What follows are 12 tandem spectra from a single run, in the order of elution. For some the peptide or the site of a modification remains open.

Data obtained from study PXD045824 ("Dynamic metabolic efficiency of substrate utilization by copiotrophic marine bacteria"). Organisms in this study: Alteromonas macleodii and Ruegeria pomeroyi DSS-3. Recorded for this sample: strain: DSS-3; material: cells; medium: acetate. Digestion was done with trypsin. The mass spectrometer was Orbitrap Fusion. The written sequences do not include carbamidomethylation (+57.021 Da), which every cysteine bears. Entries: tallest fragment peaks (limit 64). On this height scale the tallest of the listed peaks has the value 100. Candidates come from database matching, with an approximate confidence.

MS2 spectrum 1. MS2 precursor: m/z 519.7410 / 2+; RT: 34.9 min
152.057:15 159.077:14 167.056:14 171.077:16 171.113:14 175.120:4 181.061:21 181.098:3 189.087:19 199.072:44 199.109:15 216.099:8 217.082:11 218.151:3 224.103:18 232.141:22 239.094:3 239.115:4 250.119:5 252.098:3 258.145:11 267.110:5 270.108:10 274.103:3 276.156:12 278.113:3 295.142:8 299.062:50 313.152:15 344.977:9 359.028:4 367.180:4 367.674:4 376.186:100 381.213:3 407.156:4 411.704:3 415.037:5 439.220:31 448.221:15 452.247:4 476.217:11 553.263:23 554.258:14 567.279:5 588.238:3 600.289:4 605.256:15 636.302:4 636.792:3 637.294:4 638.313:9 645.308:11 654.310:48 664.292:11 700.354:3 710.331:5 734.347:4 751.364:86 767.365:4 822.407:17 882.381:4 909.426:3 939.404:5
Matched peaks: 276.156 -> y(2), 439.220 -> y(3), 553.263 -> y(4), 654.310 -> y(5), 751.364 -> y(6), 376.186 -> y(6)++, 822.407 -> y(7), 411.704 -> y(7)++, 909.426 -> y(8), 217.082 -> b(2), 258.145 -> y(2)-H2O, 636.302 -> y(5)-H2O, 367.180 -> y(6)-H2O++, 367.674 -> y(6)-NH3++, 199.072 -> b(2)-H2O, 270.108 -> b(3)-H2O, 189.087 -> a(2), 171.113 -> int(PT-CO), 181.098 -> int(PT-H2O), 199.109 -> int(PT), 216.099 -> int(TN), 250.119 -> int(NY-CO), 278.113 -> int(NY), 295.142 -> int(PTN-H2O), 313.152 -> int(PTN), 407.156 -> int(NYE), 476.217 -> int(PTNY), 605.256 -> int(PTNYE)
Candidate: ESAPTNYEK (0.99)
Apparently also in the isolation window: TGDEADAYAK, charge 2, m/z 520.73; its peaks: 159.077 -> b(2), 218.151 -> y(2), 274.103 -> b(3), 381.213 -> y(3), 567.279 -> y(5), 638.313 -> y(6), 882.381 -> y(8), 939.404 -> y(9)

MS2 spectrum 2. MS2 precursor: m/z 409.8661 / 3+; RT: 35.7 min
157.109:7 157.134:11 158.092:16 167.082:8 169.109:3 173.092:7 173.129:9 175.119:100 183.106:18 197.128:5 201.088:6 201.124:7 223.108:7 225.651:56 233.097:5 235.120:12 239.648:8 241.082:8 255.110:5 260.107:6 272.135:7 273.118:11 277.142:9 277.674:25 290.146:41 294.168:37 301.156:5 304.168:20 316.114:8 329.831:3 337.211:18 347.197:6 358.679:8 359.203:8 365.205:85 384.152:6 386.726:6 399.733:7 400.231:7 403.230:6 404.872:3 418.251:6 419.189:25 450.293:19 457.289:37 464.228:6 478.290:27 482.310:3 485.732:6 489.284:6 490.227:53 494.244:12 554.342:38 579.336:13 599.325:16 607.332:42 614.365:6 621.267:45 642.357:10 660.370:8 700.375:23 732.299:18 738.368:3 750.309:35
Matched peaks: 175.119 -> y(1), 290.146 -> y(2), 419.189 -> y(3), 490.227 -> y(4), 621.267 -> y(5), 750.309 -> y(6), 294.168 -> b(2), 365.205 -> b(3), 183.106 -> b(3)++, 478.290 -> b(4), 239.648 -> b(4)++, 607.332 -> b(5), 304.168 -> b(5)++, 738.368 -> b(6), 157.109 -> y(1)-H2O, 158.092 -> y(1)-NH3, 272.135 -> y(2)-H2O, 273.118 -> y(2)-NH3, 732.299 -> y(6)-H2O, 277.142 -> b(2)-NH3, 347.197 -> b(3)-H2O, 337.211 -> a(3), 450.293 -> a(4), 579.336 -> a(5), 173.092 -> int(AE-CO), 201.088 -> int(AE), 316.114 -> int(AED)
Candidate: RHAIEMAEDR (0.99)

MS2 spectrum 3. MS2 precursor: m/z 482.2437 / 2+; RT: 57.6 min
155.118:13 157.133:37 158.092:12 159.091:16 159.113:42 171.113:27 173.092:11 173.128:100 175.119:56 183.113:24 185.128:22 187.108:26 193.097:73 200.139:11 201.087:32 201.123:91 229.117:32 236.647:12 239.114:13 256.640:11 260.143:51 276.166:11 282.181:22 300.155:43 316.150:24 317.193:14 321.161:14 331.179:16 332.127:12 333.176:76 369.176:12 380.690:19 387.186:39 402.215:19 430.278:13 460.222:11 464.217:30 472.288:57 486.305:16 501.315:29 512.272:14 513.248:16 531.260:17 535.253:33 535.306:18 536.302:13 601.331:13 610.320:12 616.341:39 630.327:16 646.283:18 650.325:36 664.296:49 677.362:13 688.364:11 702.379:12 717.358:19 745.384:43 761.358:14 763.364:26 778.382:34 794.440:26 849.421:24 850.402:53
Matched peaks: 333.176 -> y(3), 464.217 -> y(4), 535.253 -> y(5), 664.296 -> y(6), 763.364 -> y(7), 850.402 -> y(8), 201.123 -> b(2), 316.150 -> y(3)-NH3, 646.283 -> y(6)-H2O, 183.113 -> b(2)-H2O, 282.181 -> b(3)-H2O, 173.128 -> a(2), 300.155 -> int(VEA), 331.179 -> int(AMK), 332.127 -> int(EAM), 387.186 -> int(SVEA), 402.215 -> int(AMKA), 460.222 -> int(EAMK)
Candidate: ISVEAMKAD (0.99)
Apparently also in the isolation window: GYEDALAAR, charge 2, m/z 483.24; its peaks: 175.119 -> y(1), 317.193 -> y(3), 430.278 -> y(4), 501.315 -> y(5), 616.341 -> y(6), 745.384 -> y(7)

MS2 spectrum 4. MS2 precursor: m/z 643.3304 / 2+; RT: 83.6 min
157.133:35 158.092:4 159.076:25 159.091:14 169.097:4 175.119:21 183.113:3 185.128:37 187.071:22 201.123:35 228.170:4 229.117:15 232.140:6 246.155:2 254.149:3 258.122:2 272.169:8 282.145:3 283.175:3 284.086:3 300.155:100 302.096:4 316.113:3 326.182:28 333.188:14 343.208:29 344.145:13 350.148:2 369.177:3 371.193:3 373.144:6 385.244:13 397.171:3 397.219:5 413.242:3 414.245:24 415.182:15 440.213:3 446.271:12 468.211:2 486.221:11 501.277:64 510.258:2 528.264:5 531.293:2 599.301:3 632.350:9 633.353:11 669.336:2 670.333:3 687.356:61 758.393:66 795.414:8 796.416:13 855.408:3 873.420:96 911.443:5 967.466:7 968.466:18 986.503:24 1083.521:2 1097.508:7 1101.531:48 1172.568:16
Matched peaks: 175.119 -> y(1), 246.155 -> y(2), 343.208 -> y(3), 414.245 -> y(4), 501.277 -> y(5), 687.356 -> y(6), 758.393 -> y(7), 873.420 -> y(8), 986.503 -> y(9), 1101.531 -> y(10), 1172.568 -> y(11), 185.128 -> b(2), 300.155 -> b(3), 413.242 -> b(4), 528.264 -> b(5), 599.301 -> b(6), 158.092 -> y(1)-NH3, 326.182 -> y(3)-NH3, 397.219 -> y(4)-NH3, 670.333 -> y(6)-NH3, 855.408 -> y(8)-H2O, 1083.521 -> y(10)-H2O, 282.145 -> b(3)-H2O, 510.258 -> b(5)-H2O, 157.133 -> a(2), 385.244 -> a(4), 159.076 -> int(SA), 169.097 -> int(AP), 201.123 -> int(DI-CO), 229.117 -> int(DI), 258.122 -> int(AW), 344.145 -> int(DID), 415.182 -> int(ADID), 159.091 -> imm. W
Candidate: LADIDAWSAPAR (0.99)
Apparently also in the isolation window: DAEGDYWITGR, charge 2, m/z 641.79; its peaks: 187.071 -> b(2), 232.140 -> y(2), 316.113 -> b(3), 333.188 -> y(3), 446.271 -> y(4), 632.350 -> y(5), 795.414 -> y(6), 967.466 -> y(8)

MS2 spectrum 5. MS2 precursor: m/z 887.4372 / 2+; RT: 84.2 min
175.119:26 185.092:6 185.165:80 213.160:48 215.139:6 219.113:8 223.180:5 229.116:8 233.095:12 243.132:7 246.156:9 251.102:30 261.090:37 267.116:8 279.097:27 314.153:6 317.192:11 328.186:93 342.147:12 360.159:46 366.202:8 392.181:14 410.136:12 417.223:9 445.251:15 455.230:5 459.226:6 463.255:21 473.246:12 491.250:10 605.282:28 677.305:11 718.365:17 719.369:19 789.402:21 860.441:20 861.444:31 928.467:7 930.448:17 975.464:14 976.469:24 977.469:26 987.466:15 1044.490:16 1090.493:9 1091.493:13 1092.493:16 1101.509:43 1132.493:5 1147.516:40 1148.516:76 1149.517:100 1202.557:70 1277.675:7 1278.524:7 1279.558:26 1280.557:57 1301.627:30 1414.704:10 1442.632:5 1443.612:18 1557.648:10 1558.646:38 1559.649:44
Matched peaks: 175.119 -> y(1), 417.223 -> y(4), 677.305 -> y(6), 930.448 -> y(9), 987.466 -> y(10), 1044.490 -> y(11), 1101.509 -> y(12), 1202.557 -> y(13), 1301.627 -> y(14), 1414.704 -> y(15), 261.090 -> b(2), 360.159 -> b(3), 473.246 -> b(4), 342.147 -> b(3)-H2O, 455.230 -> b(4)-H2O, 233.095 -> a(2), 445.251 -> a(4)
Candidate: EMVIVTGGGPGVMEAGNR (0.99)

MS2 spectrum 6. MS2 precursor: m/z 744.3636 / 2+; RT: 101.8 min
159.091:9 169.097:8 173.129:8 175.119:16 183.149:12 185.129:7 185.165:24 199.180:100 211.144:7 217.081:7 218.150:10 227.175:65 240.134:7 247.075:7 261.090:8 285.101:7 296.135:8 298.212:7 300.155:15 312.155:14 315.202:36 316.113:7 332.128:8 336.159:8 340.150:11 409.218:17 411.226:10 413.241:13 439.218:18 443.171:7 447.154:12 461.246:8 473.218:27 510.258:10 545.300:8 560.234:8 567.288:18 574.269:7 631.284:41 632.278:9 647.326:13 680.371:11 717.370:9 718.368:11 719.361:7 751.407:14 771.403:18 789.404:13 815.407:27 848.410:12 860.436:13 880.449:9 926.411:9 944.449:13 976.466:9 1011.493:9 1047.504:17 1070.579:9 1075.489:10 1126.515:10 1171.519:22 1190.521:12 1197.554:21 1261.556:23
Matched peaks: 336.159 -> y(3), 473.218 -> y(4), 574.269 -> y(5), 631.284 -> y(6), 815.407 -> y(8), 944.449 -> y(9), 1075.489 -> y(10), 1190.521 -> y(11), 1261.556 -> y(12), 227.175 -> b(2), 298.212 -> b(3), 413.241 -> b(4), 409.218 -> y(4)-CH4SO, 567.288 -> y(6)-CH4SO, 680.371 -> y(7)-CH4SO, 751.407 -> y(8)-CH4SO, 880.449 -> y(9)-CH4SO, 1011.493 -> y(10)-CH4SO, 1126.515 -> y(11)-CH4SO, 1197.554 -> y(12)-CH4SO, 199.180 -> a(2), 296.135 -> int(GTH), 300.155 -> int(LAD), 332.128 -> int(MEA), 443.171 -> int(GTHM[Oxidation]), 447.154 -> int(ADME)
Candidate: LLADMEALGTHM[Oxidation]GL (0.99)

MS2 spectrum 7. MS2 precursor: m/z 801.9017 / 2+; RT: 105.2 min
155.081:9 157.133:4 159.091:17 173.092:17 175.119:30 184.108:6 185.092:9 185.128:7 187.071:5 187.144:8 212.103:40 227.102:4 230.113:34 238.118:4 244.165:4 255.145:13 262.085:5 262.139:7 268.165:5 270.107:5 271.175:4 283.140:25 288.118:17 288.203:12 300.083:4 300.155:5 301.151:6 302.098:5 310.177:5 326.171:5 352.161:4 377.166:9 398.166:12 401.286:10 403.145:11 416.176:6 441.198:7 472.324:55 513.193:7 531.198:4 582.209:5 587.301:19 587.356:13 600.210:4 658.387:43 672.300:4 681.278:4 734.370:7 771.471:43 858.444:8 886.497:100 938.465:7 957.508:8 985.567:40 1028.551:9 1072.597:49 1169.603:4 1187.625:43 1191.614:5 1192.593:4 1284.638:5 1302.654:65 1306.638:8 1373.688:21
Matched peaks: 175.119 -> y(1), 288.203 -> y(2), 401.286 -> y(3), 472.324 -> y(4), 587.356 -> y(5), 658.387 -> y(6), 771.471 -> y(7), 886.497 -> y(8), 985.567 -> y(9), 1072.597 -> y(10), 1187.625 -> y(11), 1302.654 -> y(12), 1373.688 -> y(13), 230.113 -> b(3), 301.151 -> b(4), 416.176 -> b(5), 531.198 -> b(6), 271.175 -> y(2)-NH3, 1169.603 -> y(11)-H2O, 1284.638 -> y(12)-H2O, 212.103 -> b(3)-H2O, 283.140 -> b(4)-H2O, 398.166 -> b(5)-H2O, 513.193 -> b(6)-H2O, 155.081 -> int(AT-H2O), 157.133 -> int(LA-CO), 173.092 -> int(AT), 185.128 -> int(LA), 187.071 -> int(AD), 270.107 -> int(TAD-H2O), 288.118 -> int(TAD), 300.155 -> int(DLA), 302.098 -> int(ADD), 403.145 -> int(TADD)
Candidate: GATADDSVDLADALIR (0.99)

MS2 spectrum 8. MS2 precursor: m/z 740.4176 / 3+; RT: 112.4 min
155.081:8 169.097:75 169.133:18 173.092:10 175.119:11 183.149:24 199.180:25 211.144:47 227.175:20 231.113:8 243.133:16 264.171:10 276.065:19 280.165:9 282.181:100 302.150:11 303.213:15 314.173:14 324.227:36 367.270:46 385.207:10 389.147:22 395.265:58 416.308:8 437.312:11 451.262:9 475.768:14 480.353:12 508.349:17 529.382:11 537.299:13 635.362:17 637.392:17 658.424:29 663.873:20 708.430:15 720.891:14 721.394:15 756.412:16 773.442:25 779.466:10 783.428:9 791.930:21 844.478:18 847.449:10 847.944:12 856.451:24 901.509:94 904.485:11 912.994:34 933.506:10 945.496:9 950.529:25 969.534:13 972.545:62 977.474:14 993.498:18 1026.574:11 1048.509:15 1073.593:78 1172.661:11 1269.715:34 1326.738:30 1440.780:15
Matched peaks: 303.213 -> y(2), 529.382 -> y(4), 658.424 -> y(5), 901.509 -> y(8), 451.262 -> y(8)++, 972.545 -> y(9), 1073.593 -> y(10), 537.299 -> y(10)++, 1172.661 -> y(11), 1269.715 -> y(12), 635.362 -> y(12)++, 1326.738 -> y(13), 663.873 -> y(13)++, 1440.780 -> y(14), 720.891 -> y(14)++, 756.412 -> y(15)++, 791.930 -> y(16)++, 856.451 -> y(17)++, 912.994 -> y(18)++, 969.534 -> y(19)++, 169.097 -> b(2), 282.181 -> b(3), 395.265 -> b(4), 508.349 -> b(5), 637.392 -> b(6), 708.430 -> b(7), 779.466 -> b(8), 950.529 -> b(10), 847.449 -> y(17)-H2O++, 847.944 -> y(17)-NH3++, 904.485 -> y(18)-NH3++, 264.171 -> b(3)-H2O, 933.506 -> b(10)-NH3, 367.270 -> a(4), 480.353 -> a(5), 155.081 -> int(GP), 173.092 -> int(TA), 183.149 -> int(PL-CO), 199.180 -> int(LI-CO), 211.144 -> int(PL), 227.175 -> int(LI), 243.133 -> int(IE), 314.173 -> int(IEA), 324.227 -> int(PLI), 385.207 -> int(IEAA), 437.312 -> int(PLII), 721.394 -> y(14)++ isotope
Candidate: APLIIEAANGPVTAGADEILRK (0.99)

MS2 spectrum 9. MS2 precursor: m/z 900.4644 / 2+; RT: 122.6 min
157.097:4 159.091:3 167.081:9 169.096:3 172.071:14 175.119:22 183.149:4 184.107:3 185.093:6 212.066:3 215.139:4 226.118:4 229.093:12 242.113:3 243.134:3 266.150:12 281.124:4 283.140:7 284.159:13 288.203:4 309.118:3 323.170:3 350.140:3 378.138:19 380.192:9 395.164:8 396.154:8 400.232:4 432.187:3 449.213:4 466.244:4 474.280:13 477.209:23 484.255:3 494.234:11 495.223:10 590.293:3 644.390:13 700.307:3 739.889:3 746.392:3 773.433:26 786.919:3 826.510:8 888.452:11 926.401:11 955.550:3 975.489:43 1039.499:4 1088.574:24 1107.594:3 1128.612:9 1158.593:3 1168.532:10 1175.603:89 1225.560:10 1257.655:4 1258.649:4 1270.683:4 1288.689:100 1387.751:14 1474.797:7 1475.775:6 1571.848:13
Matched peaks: 175.119 -> y(1), 288.203 -> y(2), 474.280 -> y(3), 644.390 -> y(5), 773.433 -> y(6), 888.452 -> y(7), 975.489 -> y(8), 1088.574 -> y(9), 1175.603 -> y(10), 1288.689 -> y(11), 1387.751 -> y(12), 1474.797 -> y(13), 1571.848 -> y(14), 172.071 -> b(2), 229.093 -> b(3), 1158.593 -> y(10)-NH3, 1270.683 -> y(11)-H2O, 212.066 -> b(3)-NH3, 309.118 -> b(4)-NH3, 395.164 -> b(5)-H2O, 396.154 -> b(5)-NH3, 494.234 -> b(6)-H2O, 495.223 -> b(6)-NH3, 157.097 -> int(PS-CO), 167.081 -> int(PS-H2O), 185.093 -> int(PS), 242.113 -> int(GPS), 266.150 -> int(PSV-H2O), 284.159 -> int(PSV), 159.091 -> imm. W
Candidate: NGGPSVLSLSDEGLWLR (0.99)

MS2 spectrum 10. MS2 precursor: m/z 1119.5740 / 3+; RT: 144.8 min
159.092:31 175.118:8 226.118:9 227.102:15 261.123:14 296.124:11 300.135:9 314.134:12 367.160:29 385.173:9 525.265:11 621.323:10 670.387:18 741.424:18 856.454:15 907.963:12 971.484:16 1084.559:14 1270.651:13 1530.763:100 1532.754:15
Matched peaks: 175.118 -> y(1), 670.387 -> y(6), 741.424 -> y(7), 856.454 -> y(8), 971.484 -> y(9), 1084.559 -> y(10), 1270.651 -> y(11), 1530.763 -> y(13), 226.118 -> int(AGP), 227.102 -> int(PE), 261.123 -> int(PY), 296.124 -> int(PES-H2O), 314.134 -> int(PES), 385.173 -> int(TAPD), 159.092 -> imm. W
Candidate: FTAAGTAPDLVVWPESALPYWLDDAGPVLER (0.90)

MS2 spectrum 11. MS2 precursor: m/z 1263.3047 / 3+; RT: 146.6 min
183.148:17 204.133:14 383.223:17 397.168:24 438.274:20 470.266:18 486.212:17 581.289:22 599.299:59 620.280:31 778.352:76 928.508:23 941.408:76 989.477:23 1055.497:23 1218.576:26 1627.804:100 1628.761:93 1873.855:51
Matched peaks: 204.133 -> y(2), 620.280 -> y(6), 778.352 -> y(8), 941.408 -> y(9), 1627.804 -> y(15), 486.212 -> b(5), 599.299 -> b(6), 989.477 -> b(9), 397.168 -> b(4)-H2O, 581.289 -> b(6)-H2O
Candidate: EAVDAILYNPVIQSVGFVGSTPIAEYIYGTGCAQGK (0.60); none of these (0.40)

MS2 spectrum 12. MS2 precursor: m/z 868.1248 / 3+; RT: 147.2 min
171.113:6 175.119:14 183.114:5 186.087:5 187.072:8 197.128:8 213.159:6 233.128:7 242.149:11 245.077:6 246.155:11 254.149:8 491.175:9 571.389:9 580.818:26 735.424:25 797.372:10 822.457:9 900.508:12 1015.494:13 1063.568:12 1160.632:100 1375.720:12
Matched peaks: 175.119 -> y(1), 246.155 -> y(2), 571.389 -> y(5), 900.508 -> y(8), 1063.568 -> y(9), 1160.632 -> y(10), 580.818 -> y(10)++, 1375.720 -> y(12), 1015.494 -> b(10), 183.114 -> b(2)-H2O, 254.149 -> b(3)-H2O, 171.113 -> int(GI), 213.159 -> int(VL), 245.077 -> int(ED), 491.175 -> int(PYDD)
Candidate: LSALESGIEDVLSQPYDDVVLLAR (0.90)